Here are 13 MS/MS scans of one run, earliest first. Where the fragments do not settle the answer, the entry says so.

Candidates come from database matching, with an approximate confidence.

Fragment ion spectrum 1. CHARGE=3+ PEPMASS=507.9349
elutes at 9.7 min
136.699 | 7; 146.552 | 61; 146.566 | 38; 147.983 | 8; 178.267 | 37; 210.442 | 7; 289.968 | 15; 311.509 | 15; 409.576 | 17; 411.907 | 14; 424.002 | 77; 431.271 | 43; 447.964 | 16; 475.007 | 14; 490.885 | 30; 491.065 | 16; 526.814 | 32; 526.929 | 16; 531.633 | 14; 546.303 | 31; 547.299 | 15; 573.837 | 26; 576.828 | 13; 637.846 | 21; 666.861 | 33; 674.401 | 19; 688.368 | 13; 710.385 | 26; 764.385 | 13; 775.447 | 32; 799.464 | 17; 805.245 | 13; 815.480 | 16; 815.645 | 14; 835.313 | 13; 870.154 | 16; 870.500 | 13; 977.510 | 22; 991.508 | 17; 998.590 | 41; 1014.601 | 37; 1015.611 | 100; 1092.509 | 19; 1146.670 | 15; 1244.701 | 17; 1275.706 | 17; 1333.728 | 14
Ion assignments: nothing assigned
Likeliest peptide: unassigned

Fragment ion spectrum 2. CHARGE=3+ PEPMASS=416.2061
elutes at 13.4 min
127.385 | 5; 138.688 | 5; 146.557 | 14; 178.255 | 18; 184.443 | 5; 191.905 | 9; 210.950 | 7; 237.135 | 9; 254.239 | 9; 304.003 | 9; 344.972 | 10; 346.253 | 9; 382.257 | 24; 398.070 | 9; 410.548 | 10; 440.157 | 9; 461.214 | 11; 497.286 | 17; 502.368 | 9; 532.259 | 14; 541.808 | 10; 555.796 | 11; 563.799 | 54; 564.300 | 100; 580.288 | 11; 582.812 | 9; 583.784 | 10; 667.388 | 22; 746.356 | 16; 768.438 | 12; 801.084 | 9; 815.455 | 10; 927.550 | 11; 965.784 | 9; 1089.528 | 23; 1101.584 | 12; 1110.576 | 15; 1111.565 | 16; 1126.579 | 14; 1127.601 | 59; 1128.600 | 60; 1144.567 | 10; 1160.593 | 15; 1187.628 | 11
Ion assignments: nothing assigned
Likeliest peptide: unassigned

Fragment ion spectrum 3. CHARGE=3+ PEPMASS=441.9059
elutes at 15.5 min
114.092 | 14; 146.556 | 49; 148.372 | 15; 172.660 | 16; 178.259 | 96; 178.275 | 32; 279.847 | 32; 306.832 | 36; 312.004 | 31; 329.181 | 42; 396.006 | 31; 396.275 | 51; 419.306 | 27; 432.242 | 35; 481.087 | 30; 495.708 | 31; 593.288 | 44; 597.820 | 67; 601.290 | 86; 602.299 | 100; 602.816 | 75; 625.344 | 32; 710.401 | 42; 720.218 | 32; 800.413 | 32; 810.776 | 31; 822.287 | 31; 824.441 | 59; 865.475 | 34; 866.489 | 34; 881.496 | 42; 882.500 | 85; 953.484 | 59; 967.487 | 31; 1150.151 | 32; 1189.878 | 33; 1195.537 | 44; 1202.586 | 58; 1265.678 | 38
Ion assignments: 800.413 z7; 396.275 c3; 710.401 c6; 824.441 c7; 953.484 c8; 597.820 c10++
Likeliest peptide: KLHEANNELQK, 90%
Calculated monoisotopic mass: 1322.6943 Da; Intensity explained: 18%; Organism: Homo sapiens

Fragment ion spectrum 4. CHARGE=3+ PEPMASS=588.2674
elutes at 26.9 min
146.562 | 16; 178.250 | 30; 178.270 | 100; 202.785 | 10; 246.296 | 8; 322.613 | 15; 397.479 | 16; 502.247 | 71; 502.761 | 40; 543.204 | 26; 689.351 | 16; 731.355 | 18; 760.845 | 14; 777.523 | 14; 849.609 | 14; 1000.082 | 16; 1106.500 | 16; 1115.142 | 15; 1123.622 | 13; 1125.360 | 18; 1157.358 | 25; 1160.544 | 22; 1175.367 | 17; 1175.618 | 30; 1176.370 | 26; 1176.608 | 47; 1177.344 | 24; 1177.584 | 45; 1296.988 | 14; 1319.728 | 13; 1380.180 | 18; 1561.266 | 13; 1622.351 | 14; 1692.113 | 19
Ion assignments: nothing assigned
Likeliest peptide: unknown

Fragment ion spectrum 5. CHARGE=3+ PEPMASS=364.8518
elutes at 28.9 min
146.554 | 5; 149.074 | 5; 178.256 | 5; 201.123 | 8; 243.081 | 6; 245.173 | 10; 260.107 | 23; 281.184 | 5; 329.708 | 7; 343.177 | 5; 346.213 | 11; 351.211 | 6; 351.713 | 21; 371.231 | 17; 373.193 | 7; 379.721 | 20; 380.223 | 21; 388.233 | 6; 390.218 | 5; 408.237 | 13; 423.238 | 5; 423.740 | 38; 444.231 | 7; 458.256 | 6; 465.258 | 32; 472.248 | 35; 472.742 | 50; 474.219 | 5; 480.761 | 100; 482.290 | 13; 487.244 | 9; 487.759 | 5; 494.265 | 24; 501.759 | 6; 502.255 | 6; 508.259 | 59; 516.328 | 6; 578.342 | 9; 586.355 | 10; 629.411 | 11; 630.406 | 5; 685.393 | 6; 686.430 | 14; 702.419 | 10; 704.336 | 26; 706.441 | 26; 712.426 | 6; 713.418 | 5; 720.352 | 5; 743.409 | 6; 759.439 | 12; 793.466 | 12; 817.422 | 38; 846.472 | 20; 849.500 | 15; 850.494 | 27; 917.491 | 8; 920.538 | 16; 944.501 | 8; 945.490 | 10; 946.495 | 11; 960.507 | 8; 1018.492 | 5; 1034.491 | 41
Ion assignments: nothing assigned
Likeliest peptide: no reliable match

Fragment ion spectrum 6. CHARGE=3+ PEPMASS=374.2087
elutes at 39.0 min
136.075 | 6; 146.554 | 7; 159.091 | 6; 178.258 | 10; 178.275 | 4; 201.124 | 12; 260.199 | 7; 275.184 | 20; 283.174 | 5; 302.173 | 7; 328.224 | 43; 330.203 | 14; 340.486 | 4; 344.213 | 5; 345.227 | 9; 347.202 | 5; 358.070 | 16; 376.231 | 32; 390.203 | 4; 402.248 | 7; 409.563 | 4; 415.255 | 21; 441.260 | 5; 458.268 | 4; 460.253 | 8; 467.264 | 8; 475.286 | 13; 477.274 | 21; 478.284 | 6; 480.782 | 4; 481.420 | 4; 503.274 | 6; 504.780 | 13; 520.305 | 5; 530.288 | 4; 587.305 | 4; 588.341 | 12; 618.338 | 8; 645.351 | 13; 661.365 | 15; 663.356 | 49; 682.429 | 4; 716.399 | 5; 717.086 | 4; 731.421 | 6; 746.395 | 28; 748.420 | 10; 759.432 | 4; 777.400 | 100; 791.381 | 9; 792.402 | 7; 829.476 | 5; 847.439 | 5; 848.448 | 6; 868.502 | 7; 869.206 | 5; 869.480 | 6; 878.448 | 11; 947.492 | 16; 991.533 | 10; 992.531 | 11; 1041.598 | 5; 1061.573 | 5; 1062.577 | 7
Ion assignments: 661.365 y5; 159.091 z2++; 645.351 z5; 746.395 z6; 847.439 z7; 460.253 b4; 275.184 c2; 376.231 c3; 477.274 c4; 991.533 c8; 848.448 z7+H; 302.173 TLS internal; 992.531 c8 M+1
Likeliest peptide: TRTTLSQWK, 75%

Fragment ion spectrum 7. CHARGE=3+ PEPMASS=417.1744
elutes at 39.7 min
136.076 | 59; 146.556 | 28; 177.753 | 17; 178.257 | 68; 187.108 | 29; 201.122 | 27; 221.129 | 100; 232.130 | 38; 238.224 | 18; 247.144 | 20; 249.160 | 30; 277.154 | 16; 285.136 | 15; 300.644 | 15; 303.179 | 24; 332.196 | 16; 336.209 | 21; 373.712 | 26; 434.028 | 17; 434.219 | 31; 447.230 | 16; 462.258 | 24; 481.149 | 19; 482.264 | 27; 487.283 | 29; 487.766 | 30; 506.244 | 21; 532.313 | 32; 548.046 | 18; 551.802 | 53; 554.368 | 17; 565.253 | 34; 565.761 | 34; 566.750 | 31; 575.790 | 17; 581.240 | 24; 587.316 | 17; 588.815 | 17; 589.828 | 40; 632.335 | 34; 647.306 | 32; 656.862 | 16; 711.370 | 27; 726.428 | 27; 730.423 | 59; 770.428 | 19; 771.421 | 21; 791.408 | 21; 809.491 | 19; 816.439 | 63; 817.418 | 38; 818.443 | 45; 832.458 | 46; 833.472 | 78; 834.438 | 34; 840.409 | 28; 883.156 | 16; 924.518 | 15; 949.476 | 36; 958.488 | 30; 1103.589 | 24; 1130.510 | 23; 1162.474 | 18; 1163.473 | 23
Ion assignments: nothing assigned
Likeliest peptide: no peptide assigned

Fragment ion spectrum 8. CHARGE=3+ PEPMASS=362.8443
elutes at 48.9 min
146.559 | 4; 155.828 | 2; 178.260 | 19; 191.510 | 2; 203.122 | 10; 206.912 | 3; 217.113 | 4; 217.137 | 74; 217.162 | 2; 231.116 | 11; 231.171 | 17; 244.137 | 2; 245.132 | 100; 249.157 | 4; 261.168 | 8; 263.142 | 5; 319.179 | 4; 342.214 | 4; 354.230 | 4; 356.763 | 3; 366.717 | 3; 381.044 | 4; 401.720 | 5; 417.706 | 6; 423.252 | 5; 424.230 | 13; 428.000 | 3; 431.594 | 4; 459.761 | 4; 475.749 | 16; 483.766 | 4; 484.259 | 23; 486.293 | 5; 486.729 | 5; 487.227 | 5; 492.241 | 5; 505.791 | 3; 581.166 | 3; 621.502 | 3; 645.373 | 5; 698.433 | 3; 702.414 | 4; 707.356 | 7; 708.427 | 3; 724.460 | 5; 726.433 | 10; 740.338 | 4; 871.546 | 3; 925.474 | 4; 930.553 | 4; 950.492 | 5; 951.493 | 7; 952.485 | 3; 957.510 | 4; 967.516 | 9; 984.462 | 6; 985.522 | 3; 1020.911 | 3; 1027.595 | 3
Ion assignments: nothing assigned
Likeliest peptide: unidentified

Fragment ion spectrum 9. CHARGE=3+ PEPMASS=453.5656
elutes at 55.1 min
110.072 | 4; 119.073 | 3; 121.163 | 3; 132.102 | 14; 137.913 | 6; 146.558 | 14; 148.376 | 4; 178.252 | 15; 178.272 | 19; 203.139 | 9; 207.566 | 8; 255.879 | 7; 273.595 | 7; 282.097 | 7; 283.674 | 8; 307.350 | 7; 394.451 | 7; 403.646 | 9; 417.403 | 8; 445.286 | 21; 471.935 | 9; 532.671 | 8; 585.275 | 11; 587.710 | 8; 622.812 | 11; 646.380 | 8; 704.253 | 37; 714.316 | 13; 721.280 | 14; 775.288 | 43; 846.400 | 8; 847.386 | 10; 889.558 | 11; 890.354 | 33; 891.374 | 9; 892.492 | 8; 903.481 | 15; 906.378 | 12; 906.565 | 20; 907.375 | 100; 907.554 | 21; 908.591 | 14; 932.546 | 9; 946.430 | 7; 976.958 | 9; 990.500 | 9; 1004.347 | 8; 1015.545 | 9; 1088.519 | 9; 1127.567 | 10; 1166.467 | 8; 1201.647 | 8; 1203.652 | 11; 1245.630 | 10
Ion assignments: 132.102 y1; 646.380 z5; 903.481 z7; 1127.567 z9; 585.275 c5; 714.316 c6; 1088.519 c9; 622.812 c10++; 110.072 immonium H
Likeliest peptide: SQHSQEFINRL, 90%
Calculated monoisotopic mass: 1357.6739 Da; Intensity explained: 13%; Organism: Homo sapiens

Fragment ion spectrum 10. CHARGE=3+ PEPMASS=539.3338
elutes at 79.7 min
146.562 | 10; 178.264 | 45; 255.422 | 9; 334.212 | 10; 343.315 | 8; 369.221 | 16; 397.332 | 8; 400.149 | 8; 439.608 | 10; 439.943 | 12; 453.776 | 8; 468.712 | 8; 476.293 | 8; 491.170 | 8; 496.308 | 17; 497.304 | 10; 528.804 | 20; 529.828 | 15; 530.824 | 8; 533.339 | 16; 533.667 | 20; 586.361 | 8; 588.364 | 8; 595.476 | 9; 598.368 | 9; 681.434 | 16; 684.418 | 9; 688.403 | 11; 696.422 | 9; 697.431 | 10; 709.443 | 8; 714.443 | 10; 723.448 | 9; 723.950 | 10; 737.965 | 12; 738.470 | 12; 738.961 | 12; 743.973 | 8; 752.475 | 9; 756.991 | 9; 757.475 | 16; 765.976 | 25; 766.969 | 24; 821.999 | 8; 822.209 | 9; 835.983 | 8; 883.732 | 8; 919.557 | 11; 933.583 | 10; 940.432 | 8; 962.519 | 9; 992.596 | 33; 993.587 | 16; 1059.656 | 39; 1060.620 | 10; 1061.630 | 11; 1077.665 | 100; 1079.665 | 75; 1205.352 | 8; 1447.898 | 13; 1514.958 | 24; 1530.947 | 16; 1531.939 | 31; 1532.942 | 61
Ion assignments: nothing assigned
Likeliest peptide: not identified

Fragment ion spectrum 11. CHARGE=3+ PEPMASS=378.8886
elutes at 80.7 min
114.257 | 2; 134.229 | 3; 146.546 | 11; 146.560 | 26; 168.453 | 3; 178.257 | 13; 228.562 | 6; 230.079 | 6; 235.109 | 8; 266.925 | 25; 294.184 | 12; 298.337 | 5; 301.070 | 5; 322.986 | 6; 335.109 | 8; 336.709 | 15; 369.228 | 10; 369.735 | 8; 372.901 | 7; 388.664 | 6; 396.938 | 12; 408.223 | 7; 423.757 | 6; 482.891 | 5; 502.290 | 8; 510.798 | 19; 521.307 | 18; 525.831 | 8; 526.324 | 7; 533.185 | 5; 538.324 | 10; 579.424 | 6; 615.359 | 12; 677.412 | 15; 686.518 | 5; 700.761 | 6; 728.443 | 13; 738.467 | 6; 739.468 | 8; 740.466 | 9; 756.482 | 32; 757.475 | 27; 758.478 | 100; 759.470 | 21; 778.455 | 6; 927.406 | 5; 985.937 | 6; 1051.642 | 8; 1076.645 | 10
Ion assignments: 615.359 z5; 728.443 z6; 502.290 b8++; 408.223 c3; 521.307 c4; 677.412 c5; 778.455 c6; 510.798 c8++; 235.109 a2
Likeliest peptide: DFKIRTIEL, 90%
Calculated monoisotopic mass: 1133.6445 Da; Intensity explained: 18%

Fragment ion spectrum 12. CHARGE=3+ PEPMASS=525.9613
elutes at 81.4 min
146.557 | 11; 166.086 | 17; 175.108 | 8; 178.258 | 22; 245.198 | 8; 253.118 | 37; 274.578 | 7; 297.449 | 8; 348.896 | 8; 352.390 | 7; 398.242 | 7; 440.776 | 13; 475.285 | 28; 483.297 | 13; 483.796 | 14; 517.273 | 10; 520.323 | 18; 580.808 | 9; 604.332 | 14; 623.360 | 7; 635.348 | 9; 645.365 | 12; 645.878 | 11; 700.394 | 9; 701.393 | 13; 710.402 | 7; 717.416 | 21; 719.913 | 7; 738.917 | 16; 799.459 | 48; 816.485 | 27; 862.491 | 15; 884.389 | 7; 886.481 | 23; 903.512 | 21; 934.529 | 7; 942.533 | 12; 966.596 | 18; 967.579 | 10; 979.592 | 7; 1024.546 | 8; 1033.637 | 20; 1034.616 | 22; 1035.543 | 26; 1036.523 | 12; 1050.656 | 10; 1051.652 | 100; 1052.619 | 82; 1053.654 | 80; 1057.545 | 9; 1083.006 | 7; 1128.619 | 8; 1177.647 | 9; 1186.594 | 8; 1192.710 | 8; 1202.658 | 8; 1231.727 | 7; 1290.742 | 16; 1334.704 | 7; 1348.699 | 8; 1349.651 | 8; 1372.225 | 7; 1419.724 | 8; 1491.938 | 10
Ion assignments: 175.108 y2; 1348.699 y13; 738.917 y14++; 942.533 z9; 1057.545 z10; 580.808 b11++; 701.393 b13++; 245.198 c2; 520.323 c5; 635.348 c6; 862.491 c8; 1177.647 c11; 1290.742 c12; 645.878 c12++; 398.242 y4-H2O; 645.365 z6+H
Likeliest peptide: VKFGADARALMLQGV, 95%
Calculated monoisotopic mass: 1574.8603 Da; Intensity explained: 17%; Organism: Homo sapiens

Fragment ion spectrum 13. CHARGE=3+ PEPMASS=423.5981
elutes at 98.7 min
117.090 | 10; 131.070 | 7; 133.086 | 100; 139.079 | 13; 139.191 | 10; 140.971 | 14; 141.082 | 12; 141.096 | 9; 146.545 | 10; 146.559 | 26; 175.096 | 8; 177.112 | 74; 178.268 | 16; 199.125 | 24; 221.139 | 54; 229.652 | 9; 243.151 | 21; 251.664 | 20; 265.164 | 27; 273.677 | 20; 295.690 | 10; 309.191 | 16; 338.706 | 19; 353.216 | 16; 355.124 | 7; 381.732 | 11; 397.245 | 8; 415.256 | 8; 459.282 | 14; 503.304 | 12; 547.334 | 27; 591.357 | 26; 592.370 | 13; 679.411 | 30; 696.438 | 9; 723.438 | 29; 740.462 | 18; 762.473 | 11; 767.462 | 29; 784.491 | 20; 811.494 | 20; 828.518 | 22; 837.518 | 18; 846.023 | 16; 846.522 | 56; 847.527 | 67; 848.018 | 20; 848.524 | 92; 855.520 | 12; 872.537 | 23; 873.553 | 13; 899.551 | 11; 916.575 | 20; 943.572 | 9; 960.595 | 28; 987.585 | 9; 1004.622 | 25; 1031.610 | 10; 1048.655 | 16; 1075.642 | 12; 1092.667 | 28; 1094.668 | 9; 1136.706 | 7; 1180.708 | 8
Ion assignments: nothing assigned
Likeliest peptide: none found

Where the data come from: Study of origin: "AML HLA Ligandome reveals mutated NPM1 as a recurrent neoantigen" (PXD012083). The sample under study is from Homo sapiens. Sample details: clinical group: acute myeloid leukemia; extract: HLA-bound peptides (immunoprecipitation). Enzyme field: none; sample not digested. The method of fragmentation was EThcD.